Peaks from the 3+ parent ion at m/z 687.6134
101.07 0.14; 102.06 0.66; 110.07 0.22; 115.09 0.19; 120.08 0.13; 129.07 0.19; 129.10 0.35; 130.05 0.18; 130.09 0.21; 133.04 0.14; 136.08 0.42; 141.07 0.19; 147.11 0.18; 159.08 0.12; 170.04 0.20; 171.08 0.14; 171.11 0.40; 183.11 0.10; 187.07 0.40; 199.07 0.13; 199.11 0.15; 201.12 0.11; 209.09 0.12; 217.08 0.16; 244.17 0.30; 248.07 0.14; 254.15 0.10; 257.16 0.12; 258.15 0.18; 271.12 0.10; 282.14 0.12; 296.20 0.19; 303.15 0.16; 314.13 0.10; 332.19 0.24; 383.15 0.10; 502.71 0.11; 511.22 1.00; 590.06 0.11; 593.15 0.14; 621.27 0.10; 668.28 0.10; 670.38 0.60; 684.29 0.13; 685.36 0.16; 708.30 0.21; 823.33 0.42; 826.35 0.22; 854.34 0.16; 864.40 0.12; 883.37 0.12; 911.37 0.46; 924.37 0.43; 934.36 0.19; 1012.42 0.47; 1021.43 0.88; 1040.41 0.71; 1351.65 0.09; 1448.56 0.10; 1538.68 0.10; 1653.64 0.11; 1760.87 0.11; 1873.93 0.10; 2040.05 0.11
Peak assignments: {"101.07": "Imm-Q", "102.06": "Imm-E", "129.07": "int AG", "129.10": "y1-H2O", "130.09": "y1-NH3", "133.04": "Imm-C(cam)", "136.08": "Imm-Y", "141.07": "int SA-H2O", "147.11": "y1", "159.08": "int SA", "171.11": "int PT-CO", "187.07": "int GE", "199.07": "int TD-H2O", "199.11": "int PT", "217.08": "int TD", "248.07": "int C[Carbamidomethyl]S", "257.16": "y2-H2O", "258.15": "y2-NH3", "303.15": "b2-NH3", "314.13": "int PTD", "332.19": "y3", "383.15": "b6-H2O++", "511.22": "y9++", "621.27": "y5", "708.30": "y6", "823.33": "y7", "826.35": "a7", "854.34": "b7", "883.37": "a8", "911.37": "b8", "924.37": "y8", "1012.42": "a9", "1021.43": "y9", "1040.41": "b9"}
Putative peptide: YREC[Carbamidomethyl]SSAGEPTDSC[Carbamidomethyl]EGQK
Confidence in the match: 0.99
Other candidates: n/a
Precursor mass error: -1.3 ppm | Explained intensity: 69% | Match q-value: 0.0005 | Protein: Bm5878 (Bm5878, A0A0H5S4B8) | Protein positions: 737-754

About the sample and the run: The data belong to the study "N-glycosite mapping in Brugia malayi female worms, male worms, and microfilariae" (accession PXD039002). Organism(s): Brugia malayi. Digestion enzyme: trypsin. The instrument in this experiment was Q Exactive.